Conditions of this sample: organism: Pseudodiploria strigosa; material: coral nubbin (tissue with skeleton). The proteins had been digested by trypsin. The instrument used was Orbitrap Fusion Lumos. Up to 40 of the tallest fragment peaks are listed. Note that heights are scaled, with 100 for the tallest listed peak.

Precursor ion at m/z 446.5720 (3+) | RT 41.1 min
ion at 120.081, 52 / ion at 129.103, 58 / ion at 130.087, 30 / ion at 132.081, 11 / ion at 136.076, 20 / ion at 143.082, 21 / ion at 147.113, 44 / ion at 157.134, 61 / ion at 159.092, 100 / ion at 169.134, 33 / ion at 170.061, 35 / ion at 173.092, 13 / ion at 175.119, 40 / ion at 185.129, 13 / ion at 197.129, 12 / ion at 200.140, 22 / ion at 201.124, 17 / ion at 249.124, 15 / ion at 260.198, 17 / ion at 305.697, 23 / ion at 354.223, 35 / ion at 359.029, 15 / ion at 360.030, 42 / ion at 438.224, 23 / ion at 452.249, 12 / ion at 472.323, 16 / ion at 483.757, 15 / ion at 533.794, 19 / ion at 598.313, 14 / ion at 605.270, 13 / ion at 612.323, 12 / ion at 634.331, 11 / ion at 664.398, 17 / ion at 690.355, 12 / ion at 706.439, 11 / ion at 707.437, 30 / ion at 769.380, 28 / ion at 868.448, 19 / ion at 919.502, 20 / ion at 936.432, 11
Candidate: AAEFNFRNQLK
Conf.: confident
Theoretical neutral mass: 1336.6888 Da
Mass error: +4.0 ppm
Intensity explained: 25%
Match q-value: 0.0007
Order not fixed by the main ion series: F4-Q9
What each peak is:
ion at 120.081, 52 [imm. F] / ion at 129.103, 58 [y1-H2O] / ion at 130.087, 30 [y1-NH3] / ion at 132.081, 11 [unassigned] / ion at 136.076, 20 [unassigned] / ion at 143.082, 21 [b2] / ion at 147.113, 44 [y1] / ion at 157.134, 61 [unassigned] / ion at 159.092, 100 [unassigned] / ion at 169.134, 33 [unassigned] / ion at 170.061, 35 [unassigned] / ion at 173.092, 13 [unassigned] / ion at 175.119, 40 [unassigned] / ion at 185.129, 13 [unassigned] / ion at 197.129, 12 [unassigned] / ion at 200.140, 22 [unassigned] / ion at 201.124, 17 [unassigned] / ion at 249.124, 15 [unassigned] / ion at 260.198, 17 [y2] / ion at 305.697, 23 [unassigned] / ion at 354.223, 35 [unassigned] / ion at 359.029, 15 [unassigned] / ion at 360.030, 42 [unassigned] / ion at 438.224, 23 [unassigned] / ion at 452.249, 12 [unassigned] / ion at 472.323, 16 [unassigned] / ion at 483.757, 15 [unassigned] / ion at 533.794, 19 [y8++] / ion at 598.313, 14 [y9++] / ion at 605.270, 13 [unassigned] / ion at 612.323, 12 [unassigned] / ion at 634.331, 11 [unassigned] / ion at 664.398, 17 [unassigned] / ion at 690.355, 12 [unassigned] / ion at 706.439, 11 [unassigned] / ion at 707.437, 30 [unassigned] / ion at 769.380, 28 [unassigned] / ion at 868.448, 19 [unassigned] / ion at 919.502, 20 [unassigned] / ion at 936.432, 11 [unassigned]